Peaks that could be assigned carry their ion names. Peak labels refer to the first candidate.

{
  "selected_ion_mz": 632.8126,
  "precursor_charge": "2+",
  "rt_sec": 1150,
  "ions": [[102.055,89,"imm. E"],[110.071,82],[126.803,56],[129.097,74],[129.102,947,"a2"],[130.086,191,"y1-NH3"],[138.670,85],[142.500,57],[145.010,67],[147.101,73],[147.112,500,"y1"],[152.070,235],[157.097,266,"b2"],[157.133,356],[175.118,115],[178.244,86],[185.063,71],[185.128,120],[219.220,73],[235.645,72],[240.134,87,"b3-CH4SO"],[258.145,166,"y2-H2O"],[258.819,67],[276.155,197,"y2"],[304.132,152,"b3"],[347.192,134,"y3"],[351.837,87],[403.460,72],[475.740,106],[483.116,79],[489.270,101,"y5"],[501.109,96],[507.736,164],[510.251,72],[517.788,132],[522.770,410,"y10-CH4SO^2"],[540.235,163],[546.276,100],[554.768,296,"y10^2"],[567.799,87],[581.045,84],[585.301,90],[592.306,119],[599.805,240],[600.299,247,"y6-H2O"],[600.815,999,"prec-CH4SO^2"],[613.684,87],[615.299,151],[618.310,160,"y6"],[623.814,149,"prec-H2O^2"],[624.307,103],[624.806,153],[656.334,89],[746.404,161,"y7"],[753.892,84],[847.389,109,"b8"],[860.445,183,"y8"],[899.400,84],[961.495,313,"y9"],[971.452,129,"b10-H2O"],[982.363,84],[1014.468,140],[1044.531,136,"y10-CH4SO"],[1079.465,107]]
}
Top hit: GVM[Oxidation]TNKEAAAEK
Estimated confidence: very strong
Calculated mass: 1263.6129 Da
Error: -1.8 ppm
Matched intensity: 58%
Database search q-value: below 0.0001
Order taken from the database: G1-V2

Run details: Sample from Prevotella intermedia ATCC 25611 = DSM 20706. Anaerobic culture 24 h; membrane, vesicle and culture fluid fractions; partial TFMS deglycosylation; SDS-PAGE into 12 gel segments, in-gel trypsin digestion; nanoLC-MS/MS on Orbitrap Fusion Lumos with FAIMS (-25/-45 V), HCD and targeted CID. Sample conditions: strain: ATCC 25611; medium: brain-heart infusion and tryptic soy broth with hemin, vitamin K and cysteine; time: 24 h growth. Enzymatic digestion was performed using trypsin. The mass spectrometer used for acquisition was Orbitrap Fusion Lumos.